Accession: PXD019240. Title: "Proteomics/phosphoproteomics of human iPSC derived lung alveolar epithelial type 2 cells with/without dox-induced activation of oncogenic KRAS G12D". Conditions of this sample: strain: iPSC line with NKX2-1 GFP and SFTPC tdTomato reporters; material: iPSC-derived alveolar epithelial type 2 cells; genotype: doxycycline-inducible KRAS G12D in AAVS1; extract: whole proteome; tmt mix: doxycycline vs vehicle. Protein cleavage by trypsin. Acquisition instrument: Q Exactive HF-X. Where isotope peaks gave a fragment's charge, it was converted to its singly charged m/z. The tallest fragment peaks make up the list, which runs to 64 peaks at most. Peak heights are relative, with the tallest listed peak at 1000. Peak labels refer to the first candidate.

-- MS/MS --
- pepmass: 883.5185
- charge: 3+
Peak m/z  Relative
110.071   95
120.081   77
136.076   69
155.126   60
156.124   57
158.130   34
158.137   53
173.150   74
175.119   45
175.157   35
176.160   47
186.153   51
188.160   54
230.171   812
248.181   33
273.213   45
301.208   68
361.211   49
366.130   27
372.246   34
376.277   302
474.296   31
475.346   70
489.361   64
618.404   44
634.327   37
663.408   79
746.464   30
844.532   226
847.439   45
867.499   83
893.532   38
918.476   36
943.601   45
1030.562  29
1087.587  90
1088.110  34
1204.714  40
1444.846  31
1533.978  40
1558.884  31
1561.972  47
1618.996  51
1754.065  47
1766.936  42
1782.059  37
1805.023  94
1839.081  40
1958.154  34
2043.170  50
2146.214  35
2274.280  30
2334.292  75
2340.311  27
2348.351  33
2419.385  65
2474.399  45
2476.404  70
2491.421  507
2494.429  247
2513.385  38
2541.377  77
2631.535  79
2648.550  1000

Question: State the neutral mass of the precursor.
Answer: 2647.534 Da, where the mass equals 3 times (m/z − 1.00728).

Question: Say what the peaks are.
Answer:
120.081: Imm-F
136.076: Imm-Y
230.171: intact tag
273.213: a1
301.208: b1
372.246: b2
376.277: y1
475.346: y2
663.408: y4
844.532: b4
867.499: y6
943.601: b5
1030.562: y7
1087.587: y8
1204.714: b7
1444.846: y9
1533.978: a8
1558.884: y10
1561.972: b8
1618.996: b9
1754.065: a10
1782.059: b10
1805.023: y12
1839.081: b11
2043.170: b13
2348.351: y15
2648.550: precursor

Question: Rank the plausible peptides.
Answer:
#1 [+229.1629]-AAK[+229.1629]DVFNK[+229.1629]GYGFGMVK[+229.1629] (99%)

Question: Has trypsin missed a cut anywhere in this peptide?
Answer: Number missed: 2, directly after K3 and K8.